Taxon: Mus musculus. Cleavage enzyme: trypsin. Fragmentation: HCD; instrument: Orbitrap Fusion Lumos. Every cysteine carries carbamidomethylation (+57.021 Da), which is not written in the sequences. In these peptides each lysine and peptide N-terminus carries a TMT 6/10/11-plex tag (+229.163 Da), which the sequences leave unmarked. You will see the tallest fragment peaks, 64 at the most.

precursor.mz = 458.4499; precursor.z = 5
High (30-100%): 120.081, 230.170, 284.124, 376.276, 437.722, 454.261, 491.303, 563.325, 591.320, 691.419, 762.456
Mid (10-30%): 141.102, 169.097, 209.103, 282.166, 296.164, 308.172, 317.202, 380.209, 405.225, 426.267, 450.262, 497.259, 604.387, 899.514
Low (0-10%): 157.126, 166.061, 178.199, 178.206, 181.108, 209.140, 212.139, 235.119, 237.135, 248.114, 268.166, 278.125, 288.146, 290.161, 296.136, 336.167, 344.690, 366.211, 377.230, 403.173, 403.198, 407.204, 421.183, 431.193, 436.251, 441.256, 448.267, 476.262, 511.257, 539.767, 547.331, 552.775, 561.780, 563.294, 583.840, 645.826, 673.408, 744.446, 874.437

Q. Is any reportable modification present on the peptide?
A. No, none to report.

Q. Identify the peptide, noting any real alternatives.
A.
  SHHPADFTPAVHASLDK [very high]

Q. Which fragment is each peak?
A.
m/z 120.081: immonium F
m/z 141.102: internal PA-CO
m/z 169.097: internal PA
m/z 181.108: internal HA-CO
m/z 209.103: internal HA
m/z 209.140: internal VH-CO
m/z 230.170: tag ion
m/z 235.119: internal HP
m/z 237.135: internal VH
m/z 268.166: internal PAV
m/z 278.125: internal HAS-H2O
m/z 284.124: internal PAD
m/z 296.136: internal HAS
m/z 296.164: b(3)^2+
m/z 308.172: internal AVH
m/z 317.202: b(1)
m/z 344.690: b(4)^2+
m/z 376.276: y(1)
m/z 380.209: b(5)^2+
m/z 405.225: internal PAVH
m/z 407.204: b(9)^3+
m/z 421.183: internal HPAD
m/z 426.267: a(2)
m/z 431.193: internal PADF
m/z 436.251: b(2)-H2O
m/z 437.722: b(6)^2+
m/z 441.256: y(6)-H2O^2+
m/z 450.262: y(6)^2+
m/z 454.261: b(2)
m/z 476.262: internal PAVHA
m/z 491.303: y(2)
m/z 511.257: b(7)^2+
m/z 552.775: b(8)-H2O^2+
m/z 561.780: b(8)^2+
m/z 563.294: internal PAVHAS
m/z 563.325: a(3)
m/z 583.840: y(9)^2+
m/z 591.320: b(3)
m/z 604.387: y(3)
m/z 645.826: b(10)^2+
m/z 673.408: y(4)-H2O
m/z 691.419: y(4)
m/z 744.446: y(5)-H2O
m/z 762.456: y(5)
m/z 874.437: b(6)
m/z 899.514: y(6)

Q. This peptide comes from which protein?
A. Hemoglobin subunit alpha (Hba, P01942), residues 112 to 128 (shared; other genes: 5).

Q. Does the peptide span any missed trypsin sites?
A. Missed cleavages: none.

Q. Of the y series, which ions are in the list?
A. y1, y2, y3, y4, y5, y6 and y9.